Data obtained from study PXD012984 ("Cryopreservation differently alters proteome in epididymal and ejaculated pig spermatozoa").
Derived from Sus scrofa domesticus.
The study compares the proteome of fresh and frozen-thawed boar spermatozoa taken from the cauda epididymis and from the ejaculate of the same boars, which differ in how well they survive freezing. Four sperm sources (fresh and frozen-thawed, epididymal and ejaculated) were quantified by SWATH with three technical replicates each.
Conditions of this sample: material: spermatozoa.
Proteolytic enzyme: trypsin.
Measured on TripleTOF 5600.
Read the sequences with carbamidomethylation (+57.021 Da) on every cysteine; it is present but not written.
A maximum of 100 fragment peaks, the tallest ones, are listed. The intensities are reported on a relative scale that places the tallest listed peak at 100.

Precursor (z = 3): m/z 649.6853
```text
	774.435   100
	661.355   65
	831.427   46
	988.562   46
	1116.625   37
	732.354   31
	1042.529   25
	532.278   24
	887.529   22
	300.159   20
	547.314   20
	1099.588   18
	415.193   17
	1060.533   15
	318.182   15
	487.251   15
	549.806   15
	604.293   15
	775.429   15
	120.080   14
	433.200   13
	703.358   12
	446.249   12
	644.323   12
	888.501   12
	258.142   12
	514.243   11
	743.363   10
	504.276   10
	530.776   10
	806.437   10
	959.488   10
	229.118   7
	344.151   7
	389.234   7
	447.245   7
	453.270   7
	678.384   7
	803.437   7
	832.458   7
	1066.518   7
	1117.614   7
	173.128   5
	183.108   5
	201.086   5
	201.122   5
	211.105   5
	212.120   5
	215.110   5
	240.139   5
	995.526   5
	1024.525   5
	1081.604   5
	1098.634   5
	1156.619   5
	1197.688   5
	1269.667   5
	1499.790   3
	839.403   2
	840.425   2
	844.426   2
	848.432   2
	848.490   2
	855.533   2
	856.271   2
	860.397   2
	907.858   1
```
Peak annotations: y3 +LEK = 389.234 | y5 +TG = 547.314 | y6 +N = 661.355 | y7 +L = 774.435 | y8 +L = 887.529 | y9 +T = 988.562 | y10 +Q = 1116.625 | b3 +FGL = 318.182 | b4 +D = 433.200 | b5 +V = 532.278 | b7 +EA = 732.354 | b8 +V = 831.427 | b9 +Q = 959.488 | b10 +T = 1060.533 | y2-18 = 258.142 | y6-17 = 644.323 | y10-18 = 1098.634 | y10-17 = 1099.588 | y10-18^2+ = 549.806 | y11-18 = 1197.688 | y15-18^2+ = 806.437 | b4-18 = 415.193 | b10-18 = 1042.529 | b12-17 = 1269.667 | int. EA = 201.086 | int. LD-28 = 201.122 | int. LD = 229.118 | int. VEA = 300.159 | Imm-F = 120.080
Proposed peptide: FGLDVEAVQTLLNTGLEK
Certainty: 99%
PTMs: none
Chemical formula: C87H143N21O29
Calculated mass: 1946.0361 Da
Precursor mass error: -1.0 ppm
Precursor neutral mass: 1946.034 Da
Stretches of unproven order: F1-L3, E6-A7, T14-G15, L16-K18